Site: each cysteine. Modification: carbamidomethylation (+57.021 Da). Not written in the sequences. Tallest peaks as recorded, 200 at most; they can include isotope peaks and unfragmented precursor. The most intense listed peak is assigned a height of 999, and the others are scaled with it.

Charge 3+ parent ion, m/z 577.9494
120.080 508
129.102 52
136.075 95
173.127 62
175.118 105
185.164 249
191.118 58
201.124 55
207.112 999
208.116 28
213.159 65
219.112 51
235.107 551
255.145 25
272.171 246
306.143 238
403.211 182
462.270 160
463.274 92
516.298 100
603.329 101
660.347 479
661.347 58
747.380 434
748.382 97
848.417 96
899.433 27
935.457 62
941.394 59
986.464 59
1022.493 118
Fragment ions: 120.08: imm F | 173.13: SI-CO internal | 175.12: y1 | 191.12: FA-CO internal | 201.12: SI internal | 207.11: a2 | 208.12: a2 isotope | 219.11: FA internal | 235.11: b2 | 255.15: y2-NH3 | 272.17: y2 | 306.14: b3 | 403.21: y3 | 516.30: y4 | 603.33: y5 | 660.35: y6 | 661.35: y6 isotope | 747.38: y7 | 748.38: y7 isotope | 848.42: y8 | 935.46: y9 | 1022.49: y10
Interpretation: SFAFGSISSTSGSLMPR - 99%
Calculated monoisotopic mass: 1730.8298 Da | Bonds covered: 12 of 16 | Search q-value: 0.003 | Source protein: Phosphonate transport system-binding protein (ptxB, Q88PM6) | Precursor neutral mass: 1730.826 Da

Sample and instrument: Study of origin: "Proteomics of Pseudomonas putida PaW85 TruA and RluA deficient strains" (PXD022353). The sample was sourced from Pseudomonas putida KT2440. Experimental condition: strain: PaW85 (KT2440 isogenic); material: whole cells; genotype: wild type; medium: M9 glucose + casamino acids; time: mid-log phase. For digestion, trypsin was used. Spectrometer: LTQ Orbitrap XL.